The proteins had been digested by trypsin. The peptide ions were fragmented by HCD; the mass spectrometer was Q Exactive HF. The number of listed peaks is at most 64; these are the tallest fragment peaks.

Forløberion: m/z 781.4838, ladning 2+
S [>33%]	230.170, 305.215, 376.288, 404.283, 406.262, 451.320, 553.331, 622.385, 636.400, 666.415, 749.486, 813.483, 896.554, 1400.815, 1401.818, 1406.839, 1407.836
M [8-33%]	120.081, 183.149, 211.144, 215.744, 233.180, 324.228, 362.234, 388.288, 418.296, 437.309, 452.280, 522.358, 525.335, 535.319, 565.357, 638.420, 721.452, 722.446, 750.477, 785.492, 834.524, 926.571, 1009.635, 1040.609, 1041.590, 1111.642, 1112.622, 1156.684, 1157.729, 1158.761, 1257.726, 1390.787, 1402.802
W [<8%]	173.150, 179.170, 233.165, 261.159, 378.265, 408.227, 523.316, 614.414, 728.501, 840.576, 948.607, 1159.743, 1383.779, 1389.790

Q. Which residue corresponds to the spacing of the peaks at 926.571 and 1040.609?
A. That is a gap of 114.038, so it matches asparagine (N) (residue mass 114.043).

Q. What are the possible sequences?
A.
* (tmtpro)-TFIFLNAK(tmtpro)	99%

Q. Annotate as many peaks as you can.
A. 666.415 (b3), 451.320 (y1), 305.215 (tag ion), 553.331 (b2), 813.483 (b4), 406.262 (b1), 636.400 (y3), 749.486 (y4), 896.554 (y5), 926.571 (b5), 522.358 (y2), 1040.609 (b6), 638.420 (a3), 1111.642 (b7), 535.319 (b2-H2O), 525.335 (a2), 1009.635 (y6), 785.492 (a4), 120.081 (imm(F)), 378.265 (a1), 261.159 (internal FI), 233.165 (internal FI-CO), 408.227 (internal FIF)

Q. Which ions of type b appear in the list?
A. b1, b2, b3, b4, b5, b6 and b7.

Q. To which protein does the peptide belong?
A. Nibrin (NBN, O60934), residues 226 to 233.

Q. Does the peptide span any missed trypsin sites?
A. Count: 0.